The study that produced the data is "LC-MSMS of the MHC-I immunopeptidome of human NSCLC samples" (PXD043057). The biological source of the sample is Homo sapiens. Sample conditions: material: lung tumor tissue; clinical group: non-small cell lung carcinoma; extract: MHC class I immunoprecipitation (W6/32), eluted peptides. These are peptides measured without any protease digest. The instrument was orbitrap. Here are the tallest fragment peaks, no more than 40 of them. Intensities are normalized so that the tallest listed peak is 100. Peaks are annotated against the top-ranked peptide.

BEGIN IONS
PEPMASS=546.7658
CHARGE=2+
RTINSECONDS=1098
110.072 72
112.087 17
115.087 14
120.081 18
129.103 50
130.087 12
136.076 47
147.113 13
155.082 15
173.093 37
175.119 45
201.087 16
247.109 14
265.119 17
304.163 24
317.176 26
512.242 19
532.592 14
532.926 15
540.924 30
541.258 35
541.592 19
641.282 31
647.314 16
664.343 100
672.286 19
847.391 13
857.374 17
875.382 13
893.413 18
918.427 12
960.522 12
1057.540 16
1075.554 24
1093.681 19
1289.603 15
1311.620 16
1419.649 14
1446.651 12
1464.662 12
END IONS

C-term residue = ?
Lysine, symbol K.

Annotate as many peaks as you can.
147.113 → y1
512.242 → b4
641.282 → b5
875.382 → b7
129.103 → y1-H2O
130.087 → y1-NH3
918.427 → y8-H2O
857.374 → b7-H2O
847.391 → a7
110.072 → H immonium
112.087 → R-NH3 immonium
120.081 → F immonium

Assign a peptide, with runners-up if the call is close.
RSMHEFSAK
Confidence in the match: secure

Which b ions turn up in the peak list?
b4, b5 and b7.